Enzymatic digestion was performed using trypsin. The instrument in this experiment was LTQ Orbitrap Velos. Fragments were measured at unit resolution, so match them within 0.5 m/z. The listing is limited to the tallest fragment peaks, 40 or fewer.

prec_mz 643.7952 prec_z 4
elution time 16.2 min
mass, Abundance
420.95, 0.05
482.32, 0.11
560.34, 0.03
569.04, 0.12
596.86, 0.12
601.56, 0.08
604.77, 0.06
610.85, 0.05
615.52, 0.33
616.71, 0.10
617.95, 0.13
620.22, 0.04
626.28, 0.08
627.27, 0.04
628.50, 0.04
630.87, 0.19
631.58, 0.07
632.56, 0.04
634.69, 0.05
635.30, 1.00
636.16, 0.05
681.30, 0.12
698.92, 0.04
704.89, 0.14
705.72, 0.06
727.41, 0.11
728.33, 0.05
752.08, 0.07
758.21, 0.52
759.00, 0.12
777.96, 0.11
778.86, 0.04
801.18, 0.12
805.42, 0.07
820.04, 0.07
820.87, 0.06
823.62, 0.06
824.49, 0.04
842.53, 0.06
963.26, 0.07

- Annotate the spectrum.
  482.32 [y8^2] | 596.86 [y10^2] | 681.30 [y17^3] | 704.89 [y18^3] | 727.41 [y12^2] | 758.21 [y19^3] | 777.96 [y13^2] | 801.18 [y20^3] | 805.42 [b14^2] | 842.53 [y14^2]

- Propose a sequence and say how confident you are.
  NGEC[Carbamidomethyl]ATKKETC[Carbamidomethyl]TTKPGETC[Carbamidomethyl]MIR (0.99)